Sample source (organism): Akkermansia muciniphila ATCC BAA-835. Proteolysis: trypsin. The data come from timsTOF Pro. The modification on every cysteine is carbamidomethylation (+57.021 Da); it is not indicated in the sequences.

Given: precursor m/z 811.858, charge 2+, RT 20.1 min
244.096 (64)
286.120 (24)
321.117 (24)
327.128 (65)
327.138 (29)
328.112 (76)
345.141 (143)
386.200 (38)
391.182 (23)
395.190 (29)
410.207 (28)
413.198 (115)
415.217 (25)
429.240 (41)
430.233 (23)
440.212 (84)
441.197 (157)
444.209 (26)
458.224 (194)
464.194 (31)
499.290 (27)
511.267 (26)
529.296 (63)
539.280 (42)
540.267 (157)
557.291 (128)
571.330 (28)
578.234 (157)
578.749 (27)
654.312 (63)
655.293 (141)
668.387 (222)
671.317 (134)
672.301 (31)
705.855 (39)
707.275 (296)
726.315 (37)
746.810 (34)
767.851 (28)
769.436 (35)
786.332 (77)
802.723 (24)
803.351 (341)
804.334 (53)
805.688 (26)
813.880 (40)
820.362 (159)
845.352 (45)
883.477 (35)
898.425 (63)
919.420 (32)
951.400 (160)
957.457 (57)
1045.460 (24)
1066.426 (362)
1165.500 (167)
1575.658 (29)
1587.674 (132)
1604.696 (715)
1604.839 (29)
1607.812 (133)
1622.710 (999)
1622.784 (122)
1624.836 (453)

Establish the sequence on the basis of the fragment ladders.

At charge 2+, a precursor m/z of 811.858 gives a neutral mass of 1621.701 Da.

Reading the y ions from the C-terminus, with water plus a proton (19.018) as the start:
y(n) 464.194: +445.176 = a stretch of undetermined residues
y(n) 578.234: +114.040 = N
y(n) 707.275: +129.041 = E
y(n) 820.362: +113.087 = L/I
y(n) 951.400: +131.038 = M
y(n) 1066.426: +115.026 = D
y(n) 1165.500: +99.074 = V
Remainder from the last y ion to MH+: 457.21 = a stretch of undetermined residues

b series (read from the N-terminus; start 1.007, a proton):
b2 244.096: +243.089 = perhaps D + Q, or E + N, or G + W (order unknown)
b3 345.141: +101.045 = T
b4 458.224: +113.083 = L/I
b5 557.291: +99.067 = V
b7 803.351: +246.060 = perhaps D + M (order unknown)

Together the steps give (243.089 Da)TLVDMLEN(445.176 Da), with each open stretch written as its mass. L stands for leucine or isoleucine, which have the same mass.

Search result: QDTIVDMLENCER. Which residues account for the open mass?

243.089 Da is QD, whose residues add up to 243.086.
445.176 Da is C(cam)ER, whose residues add up to 445.174.
The whole peptide comes to 1621.708 Da, against 1621.701 measured.

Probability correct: 0.99
What each peak is:
  244.096 b2+
  327.128 b3-H2O+
  328.112 b3-NH3+
  345.141 b3+
  440.212 b4-H2O+
  441.197 b4-NH3+
  458.224 b4+
  464.194 y3+
  529.296 a5+
  539.280 b5-H2O+
  540.267 b5-NH3+
  557.291 b5+
  578.234 y4+
  654.312 b6-H2O+
  655.293 b6-NH3+
  707.275 y5+
  786.332 b7-NH3+
  803.351 b7+
  820.362 y6+
  898.425 b8-H2O+
  951.400 y7+
  1066.426 y8+
  1165.500 y9+
  1622.710 precursor+